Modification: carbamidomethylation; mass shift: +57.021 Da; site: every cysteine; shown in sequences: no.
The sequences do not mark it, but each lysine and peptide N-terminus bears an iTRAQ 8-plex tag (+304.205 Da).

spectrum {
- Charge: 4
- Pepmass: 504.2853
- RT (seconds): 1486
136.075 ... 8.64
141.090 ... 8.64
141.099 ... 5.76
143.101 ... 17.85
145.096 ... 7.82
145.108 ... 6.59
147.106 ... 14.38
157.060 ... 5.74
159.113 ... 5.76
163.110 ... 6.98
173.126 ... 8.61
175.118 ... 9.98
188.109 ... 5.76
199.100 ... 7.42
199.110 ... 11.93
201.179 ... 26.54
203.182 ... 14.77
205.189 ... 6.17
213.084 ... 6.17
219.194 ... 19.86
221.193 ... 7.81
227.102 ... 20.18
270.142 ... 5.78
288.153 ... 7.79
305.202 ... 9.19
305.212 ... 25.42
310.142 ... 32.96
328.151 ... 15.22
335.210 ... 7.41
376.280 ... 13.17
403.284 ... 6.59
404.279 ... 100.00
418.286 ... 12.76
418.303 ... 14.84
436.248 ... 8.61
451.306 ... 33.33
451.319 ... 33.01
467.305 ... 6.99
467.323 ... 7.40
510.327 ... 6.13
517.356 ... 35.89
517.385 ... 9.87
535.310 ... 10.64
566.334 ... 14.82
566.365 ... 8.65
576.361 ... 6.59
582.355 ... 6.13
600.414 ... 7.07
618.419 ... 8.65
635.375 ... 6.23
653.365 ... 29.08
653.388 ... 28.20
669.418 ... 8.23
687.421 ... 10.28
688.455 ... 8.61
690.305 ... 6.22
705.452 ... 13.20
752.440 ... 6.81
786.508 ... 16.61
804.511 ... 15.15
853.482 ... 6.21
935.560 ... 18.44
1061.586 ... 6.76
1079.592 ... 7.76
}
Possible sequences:
1. VITSVMPETVSDK | 0.99
Calculated mass: 2013.1278 Da
Precursor mass error: -7.8 ppm
Share of listed intensity explained: 49%
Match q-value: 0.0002
Measured neutral mass: 2013.112 Da
Fragment assignments: 270.14 = int TSV-H2O, 288.15 = int TSV, 305.21 = whole tag, 310.14 = int PET-H2O, 328.15 = int PET, 376.28 = a1, 404.28 = b1, 451.32 = y1, 517.36 = b2, 566.33 = y2, 618.42 = b3, 635.38 = y3-H2O, 653.39 = y3, 687.42 = b4-H2O, 705.45 = b4, 752.44 = y4, 786.51 = b5-H2O, 804.51 = b5, 853.48 = y5, 935.56 = b6, 1061.59 = y7-H2O, 1079.59 = y7

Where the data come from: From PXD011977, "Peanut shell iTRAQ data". The sample derives from Arachis hypogaea. Sample details: run type: fraction series; material: shell; extract: high-pH reversed-phase peptide fraction; itraq channels: mixed treatment conditions. The peptides come from proteins digested with trypsin. The experiment used TripleTOF 5600 as its mass spectrometer.